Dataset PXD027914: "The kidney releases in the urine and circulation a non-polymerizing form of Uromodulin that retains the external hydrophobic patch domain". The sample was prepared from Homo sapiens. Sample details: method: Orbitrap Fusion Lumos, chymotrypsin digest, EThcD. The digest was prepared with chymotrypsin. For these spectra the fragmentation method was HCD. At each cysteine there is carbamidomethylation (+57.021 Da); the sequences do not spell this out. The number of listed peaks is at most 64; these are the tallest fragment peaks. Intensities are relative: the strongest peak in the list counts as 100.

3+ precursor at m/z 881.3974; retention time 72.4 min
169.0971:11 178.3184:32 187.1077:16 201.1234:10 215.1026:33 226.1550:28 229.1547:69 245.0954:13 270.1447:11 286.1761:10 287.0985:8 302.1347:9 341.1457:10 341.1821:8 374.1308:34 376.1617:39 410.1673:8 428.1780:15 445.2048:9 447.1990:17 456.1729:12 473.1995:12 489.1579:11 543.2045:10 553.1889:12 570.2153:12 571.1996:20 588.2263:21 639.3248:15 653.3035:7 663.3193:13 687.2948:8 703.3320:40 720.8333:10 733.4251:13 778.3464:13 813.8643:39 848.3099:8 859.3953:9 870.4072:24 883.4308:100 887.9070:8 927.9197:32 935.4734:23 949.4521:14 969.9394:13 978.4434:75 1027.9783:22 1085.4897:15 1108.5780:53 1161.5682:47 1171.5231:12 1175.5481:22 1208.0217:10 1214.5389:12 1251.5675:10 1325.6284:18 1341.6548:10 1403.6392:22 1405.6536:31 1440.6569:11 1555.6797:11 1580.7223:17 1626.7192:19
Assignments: a2 = 187.1077 | VT internal = 201.1234 | b2 = 215.1026 | PK internal = 226.1550 | GND internal = 287.0985 | b3 = 302.1347 | b4-H2O = 341.1457 | DSGN internal = 374.1308 | y3 = 376.1617 | a5 = 445.2048 | y4 = 447.1990 | b5-NH3 = 456.1729 | b5 = 473.1995 | b6-H2O = 570.2153 | b6-NH3 = 571.1996 | b6 = 588.2263 | y12^2 = 663.3193 | b7 = 687.2948 | y13^2 = 720.8333 | y14^2 = 778.3464 | y15^2 = 813.8643 | y16^2 = 870.4072 | y8 = 883.4308 | y17^2 = 927.9197 | y18-NH3^2 = 969.9394 | y18^2 = 978.4434 | y19^2 = 1027.9783 | y20^2 = 1085.4897 | y10 = 1108.5780 | y23^2 = 1214.5389 | y12 = 1325.6284 | y13 = 1440.6569 | y14 = 1555.6797 | y15 = 1626.7192
Best candidate: VDSGNDVTDIADDGCPKPPEIAHGY
Confidence: 99%
Other contenders: nothing close
Modified residues: only the fixed ones | Formula: C111H168N30O43S | Error: +3.8 ppm | Intensity explained: 59% | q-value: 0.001 | Taxon: Homo sapiens | Order not fixed by the main ion series: V1-D2, G4-N5, G14-C15, P16-K17, P18-I21, H23-Y25